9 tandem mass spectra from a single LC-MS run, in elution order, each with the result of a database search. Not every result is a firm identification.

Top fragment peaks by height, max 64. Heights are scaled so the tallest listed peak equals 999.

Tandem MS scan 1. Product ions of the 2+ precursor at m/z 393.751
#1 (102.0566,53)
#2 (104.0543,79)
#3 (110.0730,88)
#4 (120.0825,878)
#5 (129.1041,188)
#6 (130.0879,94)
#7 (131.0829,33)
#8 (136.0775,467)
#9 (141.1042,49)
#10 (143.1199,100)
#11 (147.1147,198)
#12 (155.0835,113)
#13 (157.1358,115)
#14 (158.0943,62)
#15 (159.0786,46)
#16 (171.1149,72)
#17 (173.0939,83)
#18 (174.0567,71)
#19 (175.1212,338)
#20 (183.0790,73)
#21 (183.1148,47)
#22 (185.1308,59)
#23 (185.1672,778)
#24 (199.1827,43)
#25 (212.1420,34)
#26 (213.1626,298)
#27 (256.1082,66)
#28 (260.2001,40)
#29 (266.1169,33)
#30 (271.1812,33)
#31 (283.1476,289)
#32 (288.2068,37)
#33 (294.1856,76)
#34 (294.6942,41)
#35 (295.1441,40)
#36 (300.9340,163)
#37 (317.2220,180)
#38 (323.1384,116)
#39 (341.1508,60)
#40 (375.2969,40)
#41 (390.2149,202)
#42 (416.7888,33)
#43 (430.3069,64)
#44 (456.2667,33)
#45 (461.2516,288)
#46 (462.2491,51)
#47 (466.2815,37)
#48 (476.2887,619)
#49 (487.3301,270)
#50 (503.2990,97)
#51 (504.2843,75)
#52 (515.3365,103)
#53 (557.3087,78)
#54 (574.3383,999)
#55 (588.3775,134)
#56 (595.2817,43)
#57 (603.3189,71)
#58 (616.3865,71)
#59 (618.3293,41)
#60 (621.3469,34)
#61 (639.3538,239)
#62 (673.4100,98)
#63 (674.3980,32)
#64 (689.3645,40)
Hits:
* IVAWVAK | 85%
* LVLATNR | 10%
The evidence is split between these peptides.
Elemental formula: C39H63N9O8
Explained intensity: 32%
Bond coverage: 5 of 6
Peak assignments (top candidate):
y1-H2O	129.1041
y1-NH3	130.0879
y1	147.1147
a2	185.1672
b2	213.1626
y3	317.2220
internal-VAWV	456.2667
y4	503.2990
y5-NH3	557.3087
y5	574.3383
y6	673.4100

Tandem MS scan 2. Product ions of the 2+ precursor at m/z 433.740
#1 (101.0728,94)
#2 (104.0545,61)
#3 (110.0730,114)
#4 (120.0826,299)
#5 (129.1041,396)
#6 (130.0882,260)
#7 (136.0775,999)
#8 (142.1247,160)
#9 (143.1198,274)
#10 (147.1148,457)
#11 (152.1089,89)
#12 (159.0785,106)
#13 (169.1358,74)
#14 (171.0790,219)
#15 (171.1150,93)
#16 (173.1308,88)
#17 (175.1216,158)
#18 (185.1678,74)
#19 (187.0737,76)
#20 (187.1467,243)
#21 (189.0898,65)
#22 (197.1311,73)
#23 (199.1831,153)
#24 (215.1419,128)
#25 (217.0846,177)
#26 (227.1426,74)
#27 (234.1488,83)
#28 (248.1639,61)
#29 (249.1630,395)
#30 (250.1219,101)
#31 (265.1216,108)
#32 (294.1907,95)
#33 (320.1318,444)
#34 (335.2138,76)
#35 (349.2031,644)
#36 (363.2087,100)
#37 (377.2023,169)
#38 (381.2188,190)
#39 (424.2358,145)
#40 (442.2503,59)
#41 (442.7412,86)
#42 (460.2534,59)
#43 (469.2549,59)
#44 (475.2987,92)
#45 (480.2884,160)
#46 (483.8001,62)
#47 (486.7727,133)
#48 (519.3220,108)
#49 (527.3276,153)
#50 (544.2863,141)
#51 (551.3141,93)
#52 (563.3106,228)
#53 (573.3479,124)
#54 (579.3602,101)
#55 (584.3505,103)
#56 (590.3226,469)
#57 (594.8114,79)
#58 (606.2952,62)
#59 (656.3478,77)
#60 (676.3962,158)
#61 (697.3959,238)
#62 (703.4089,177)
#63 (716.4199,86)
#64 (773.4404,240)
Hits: no reliable match

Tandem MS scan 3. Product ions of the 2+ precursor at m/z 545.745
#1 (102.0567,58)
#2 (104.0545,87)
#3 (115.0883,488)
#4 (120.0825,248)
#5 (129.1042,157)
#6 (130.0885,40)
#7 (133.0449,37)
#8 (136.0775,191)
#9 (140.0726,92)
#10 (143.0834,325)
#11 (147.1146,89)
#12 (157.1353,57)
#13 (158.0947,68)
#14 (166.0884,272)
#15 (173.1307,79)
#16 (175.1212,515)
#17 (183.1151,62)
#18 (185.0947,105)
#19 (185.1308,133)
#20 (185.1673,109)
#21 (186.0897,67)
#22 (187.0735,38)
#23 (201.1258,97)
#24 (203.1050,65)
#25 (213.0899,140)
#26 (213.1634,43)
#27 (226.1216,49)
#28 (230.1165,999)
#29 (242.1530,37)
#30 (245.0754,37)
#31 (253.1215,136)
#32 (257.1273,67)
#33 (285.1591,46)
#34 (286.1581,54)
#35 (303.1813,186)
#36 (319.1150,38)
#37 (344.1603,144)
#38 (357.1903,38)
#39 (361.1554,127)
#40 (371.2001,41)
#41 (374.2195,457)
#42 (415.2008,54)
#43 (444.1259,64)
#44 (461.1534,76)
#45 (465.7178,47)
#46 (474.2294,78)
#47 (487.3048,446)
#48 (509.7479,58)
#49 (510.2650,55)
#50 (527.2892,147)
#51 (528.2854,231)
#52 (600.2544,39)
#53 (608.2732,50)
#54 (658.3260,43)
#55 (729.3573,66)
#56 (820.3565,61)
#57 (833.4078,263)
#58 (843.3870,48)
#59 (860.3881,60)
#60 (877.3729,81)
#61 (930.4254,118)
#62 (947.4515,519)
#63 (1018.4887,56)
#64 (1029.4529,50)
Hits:
* ETSDNKYSF | 60%
Peak assignments:
a1	102.0567
imm. F	120.0825
imm. Y	136.0775
y1	166.0884
a2	203.1050
b2-H2O	213.0899
y2	253.1215
y5	658.3260
b7-H2O	820.3565
y7	860.3881

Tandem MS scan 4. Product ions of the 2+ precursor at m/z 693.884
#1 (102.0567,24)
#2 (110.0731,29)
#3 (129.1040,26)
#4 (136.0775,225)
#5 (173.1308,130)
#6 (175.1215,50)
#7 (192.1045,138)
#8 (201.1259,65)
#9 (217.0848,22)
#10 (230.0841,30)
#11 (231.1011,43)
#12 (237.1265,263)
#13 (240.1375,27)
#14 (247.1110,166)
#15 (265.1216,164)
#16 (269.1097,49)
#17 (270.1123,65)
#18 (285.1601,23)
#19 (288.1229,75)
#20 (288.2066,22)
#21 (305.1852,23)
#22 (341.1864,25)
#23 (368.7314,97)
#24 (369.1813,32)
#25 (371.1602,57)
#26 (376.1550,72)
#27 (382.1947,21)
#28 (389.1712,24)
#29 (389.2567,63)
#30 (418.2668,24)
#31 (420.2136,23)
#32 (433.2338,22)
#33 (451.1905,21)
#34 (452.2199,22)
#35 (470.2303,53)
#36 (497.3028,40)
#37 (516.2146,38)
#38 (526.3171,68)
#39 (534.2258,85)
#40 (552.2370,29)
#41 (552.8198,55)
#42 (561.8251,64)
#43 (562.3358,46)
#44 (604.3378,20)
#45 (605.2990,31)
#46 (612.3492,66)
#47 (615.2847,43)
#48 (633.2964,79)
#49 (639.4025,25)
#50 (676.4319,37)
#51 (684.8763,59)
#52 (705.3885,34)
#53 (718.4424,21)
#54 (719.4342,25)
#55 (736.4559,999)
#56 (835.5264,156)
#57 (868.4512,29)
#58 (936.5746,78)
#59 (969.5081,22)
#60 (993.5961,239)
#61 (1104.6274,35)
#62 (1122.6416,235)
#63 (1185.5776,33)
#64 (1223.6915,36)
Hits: no peptide assigned

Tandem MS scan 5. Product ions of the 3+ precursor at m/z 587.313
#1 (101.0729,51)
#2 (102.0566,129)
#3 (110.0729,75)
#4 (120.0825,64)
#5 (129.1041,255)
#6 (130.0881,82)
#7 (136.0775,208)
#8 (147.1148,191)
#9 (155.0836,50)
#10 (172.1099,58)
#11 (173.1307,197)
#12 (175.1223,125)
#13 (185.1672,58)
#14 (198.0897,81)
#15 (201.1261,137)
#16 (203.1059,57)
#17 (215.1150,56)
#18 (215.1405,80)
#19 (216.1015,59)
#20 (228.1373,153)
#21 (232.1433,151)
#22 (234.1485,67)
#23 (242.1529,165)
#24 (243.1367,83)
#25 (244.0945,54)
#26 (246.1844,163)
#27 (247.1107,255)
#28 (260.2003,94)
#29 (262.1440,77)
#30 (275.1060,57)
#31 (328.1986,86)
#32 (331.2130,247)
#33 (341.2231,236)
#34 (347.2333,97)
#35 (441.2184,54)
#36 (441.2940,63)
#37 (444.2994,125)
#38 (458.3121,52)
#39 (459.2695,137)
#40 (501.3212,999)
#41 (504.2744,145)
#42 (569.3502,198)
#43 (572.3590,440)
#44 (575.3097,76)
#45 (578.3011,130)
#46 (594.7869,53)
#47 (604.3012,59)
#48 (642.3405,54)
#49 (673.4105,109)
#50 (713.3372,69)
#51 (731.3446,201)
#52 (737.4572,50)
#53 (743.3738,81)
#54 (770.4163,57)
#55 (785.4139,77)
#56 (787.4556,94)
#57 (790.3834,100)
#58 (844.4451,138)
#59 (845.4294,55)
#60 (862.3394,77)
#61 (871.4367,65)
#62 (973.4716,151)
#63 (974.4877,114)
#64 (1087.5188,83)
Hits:
* SLYHTEIENTAGLVGR | 99%
Elemental formula: C76H122N22O26
Explained intensity: 55%
Bond coverage: 10 of 15
Peak assignments:
imm. E	102.0566
imm. H	110.0729
imm. Y	136.0775
a2	173.1307
y1	175.1223
internal-NT-H2O	198.0897
b2	201.1261
y2-NH3	215.1150
internal-EI-CO	215.1405
internal-NT	216.1015
y2	232.1433
internal-AGL	242.1529
internal-EI	243.1367
internal-EN	244.0945
y7-H2O^2+	328.1986
y3	331.2130
internal-AGLV	341.2231
y4	444.2994
y5	501.3212
y6	572.3590
b10^2+	594.7869
y7	673.4105
b6-H2O	713.3372
b6	731.3446
y8	787.4556
b8	973.4716
b9	1087.5188

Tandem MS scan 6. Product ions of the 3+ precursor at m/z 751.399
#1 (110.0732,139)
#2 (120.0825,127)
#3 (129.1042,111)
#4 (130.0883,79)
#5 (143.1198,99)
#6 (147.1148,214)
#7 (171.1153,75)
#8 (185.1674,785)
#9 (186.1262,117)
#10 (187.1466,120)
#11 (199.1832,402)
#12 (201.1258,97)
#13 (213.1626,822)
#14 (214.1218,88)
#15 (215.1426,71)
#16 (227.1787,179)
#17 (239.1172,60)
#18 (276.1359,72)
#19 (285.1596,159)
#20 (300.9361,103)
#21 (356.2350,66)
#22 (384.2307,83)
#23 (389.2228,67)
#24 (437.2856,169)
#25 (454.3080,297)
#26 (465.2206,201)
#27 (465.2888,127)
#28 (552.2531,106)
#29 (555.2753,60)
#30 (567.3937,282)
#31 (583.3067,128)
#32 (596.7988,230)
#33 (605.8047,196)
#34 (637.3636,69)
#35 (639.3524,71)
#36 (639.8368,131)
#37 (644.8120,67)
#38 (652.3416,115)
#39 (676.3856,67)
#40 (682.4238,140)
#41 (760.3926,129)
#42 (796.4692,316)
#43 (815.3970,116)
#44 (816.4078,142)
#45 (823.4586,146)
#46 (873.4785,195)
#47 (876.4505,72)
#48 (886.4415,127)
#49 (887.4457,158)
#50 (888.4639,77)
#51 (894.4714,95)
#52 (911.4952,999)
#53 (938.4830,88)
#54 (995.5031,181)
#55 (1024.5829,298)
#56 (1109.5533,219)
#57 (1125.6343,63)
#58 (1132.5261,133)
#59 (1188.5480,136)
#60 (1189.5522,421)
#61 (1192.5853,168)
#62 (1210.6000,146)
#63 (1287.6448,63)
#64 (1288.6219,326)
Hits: not identified

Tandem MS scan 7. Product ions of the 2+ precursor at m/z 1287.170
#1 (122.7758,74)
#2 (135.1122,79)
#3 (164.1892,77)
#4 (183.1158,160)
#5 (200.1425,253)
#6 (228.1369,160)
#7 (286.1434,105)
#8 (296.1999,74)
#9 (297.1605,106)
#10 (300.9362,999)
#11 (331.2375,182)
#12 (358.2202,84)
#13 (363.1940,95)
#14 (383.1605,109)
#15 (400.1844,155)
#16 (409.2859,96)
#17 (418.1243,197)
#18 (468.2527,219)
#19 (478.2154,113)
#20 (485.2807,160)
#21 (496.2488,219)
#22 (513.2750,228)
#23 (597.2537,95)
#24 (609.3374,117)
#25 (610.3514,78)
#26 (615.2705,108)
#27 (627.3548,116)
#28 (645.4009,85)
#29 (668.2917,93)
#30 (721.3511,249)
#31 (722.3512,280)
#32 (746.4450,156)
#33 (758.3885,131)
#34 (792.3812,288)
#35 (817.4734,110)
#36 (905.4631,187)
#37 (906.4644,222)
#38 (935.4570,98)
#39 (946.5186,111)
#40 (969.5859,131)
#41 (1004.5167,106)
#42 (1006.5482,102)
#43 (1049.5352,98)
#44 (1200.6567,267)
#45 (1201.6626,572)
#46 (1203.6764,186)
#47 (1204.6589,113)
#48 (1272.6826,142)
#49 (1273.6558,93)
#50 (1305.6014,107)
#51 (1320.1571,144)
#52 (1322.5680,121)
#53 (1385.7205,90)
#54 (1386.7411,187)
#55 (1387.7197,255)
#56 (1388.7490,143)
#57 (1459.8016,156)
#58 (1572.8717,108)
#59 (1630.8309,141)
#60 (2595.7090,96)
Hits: unassigned

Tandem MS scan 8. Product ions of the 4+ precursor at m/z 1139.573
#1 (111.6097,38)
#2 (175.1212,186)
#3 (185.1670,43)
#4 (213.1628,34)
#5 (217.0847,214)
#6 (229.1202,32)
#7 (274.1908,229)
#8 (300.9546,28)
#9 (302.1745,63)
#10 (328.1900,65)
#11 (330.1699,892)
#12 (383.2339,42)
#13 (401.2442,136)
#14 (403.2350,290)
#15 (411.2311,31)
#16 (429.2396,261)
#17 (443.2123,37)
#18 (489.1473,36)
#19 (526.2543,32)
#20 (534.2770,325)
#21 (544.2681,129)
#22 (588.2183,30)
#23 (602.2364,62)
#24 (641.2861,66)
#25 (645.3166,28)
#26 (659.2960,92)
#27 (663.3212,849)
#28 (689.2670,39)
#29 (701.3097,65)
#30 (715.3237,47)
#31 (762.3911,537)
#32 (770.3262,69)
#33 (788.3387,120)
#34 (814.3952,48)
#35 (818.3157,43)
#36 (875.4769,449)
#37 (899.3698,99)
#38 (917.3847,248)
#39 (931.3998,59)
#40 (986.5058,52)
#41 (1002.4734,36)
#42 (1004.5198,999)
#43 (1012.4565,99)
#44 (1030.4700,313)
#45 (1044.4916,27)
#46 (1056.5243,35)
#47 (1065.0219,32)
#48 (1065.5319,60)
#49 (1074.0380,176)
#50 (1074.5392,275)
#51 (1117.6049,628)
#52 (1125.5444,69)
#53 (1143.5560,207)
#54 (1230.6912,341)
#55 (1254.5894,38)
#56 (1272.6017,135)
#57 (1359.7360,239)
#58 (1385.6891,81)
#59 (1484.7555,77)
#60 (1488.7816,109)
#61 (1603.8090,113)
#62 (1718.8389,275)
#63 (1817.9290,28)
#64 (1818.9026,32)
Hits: no confident match

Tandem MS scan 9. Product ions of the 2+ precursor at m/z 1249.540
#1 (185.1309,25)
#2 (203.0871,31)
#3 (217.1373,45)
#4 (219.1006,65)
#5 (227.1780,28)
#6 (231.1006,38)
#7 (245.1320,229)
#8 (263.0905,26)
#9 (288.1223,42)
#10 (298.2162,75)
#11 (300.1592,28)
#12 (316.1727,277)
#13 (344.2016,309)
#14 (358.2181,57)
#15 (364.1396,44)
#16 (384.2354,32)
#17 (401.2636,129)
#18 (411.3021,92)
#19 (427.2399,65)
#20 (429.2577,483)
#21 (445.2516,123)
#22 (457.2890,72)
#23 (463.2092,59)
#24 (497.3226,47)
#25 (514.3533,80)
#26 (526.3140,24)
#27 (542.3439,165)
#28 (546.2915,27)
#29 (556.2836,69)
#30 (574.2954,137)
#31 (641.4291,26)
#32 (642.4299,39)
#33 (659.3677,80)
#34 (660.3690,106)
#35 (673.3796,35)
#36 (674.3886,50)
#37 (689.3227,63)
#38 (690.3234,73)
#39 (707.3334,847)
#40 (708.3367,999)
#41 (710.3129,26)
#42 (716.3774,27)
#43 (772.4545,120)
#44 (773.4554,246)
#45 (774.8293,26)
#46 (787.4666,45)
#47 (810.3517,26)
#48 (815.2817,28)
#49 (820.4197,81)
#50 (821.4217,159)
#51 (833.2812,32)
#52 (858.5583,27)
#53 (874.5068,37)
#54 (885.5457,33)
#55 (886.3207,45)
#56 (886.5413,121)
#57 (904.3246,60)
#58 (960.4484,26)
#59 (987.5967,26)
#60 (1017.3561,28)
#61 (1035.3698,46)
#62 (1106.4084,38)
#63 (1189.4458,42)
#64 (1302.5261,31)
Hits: unassigned

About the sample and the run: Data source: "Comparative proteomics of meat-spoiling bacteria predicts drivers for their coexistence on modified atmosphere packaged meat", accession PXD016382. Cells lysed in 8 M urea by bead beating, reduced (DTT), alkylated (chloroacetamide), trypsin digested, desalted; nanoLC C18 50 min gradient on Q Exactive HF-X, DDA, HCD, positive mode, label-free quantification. The sample: material: bacterial cells; medium: meat simulation medium; time: exponential growth phase. Proteins were subjected to digestion with trypsin. Fragmentation by HCD; spectra measured on Q Exactive HF-X.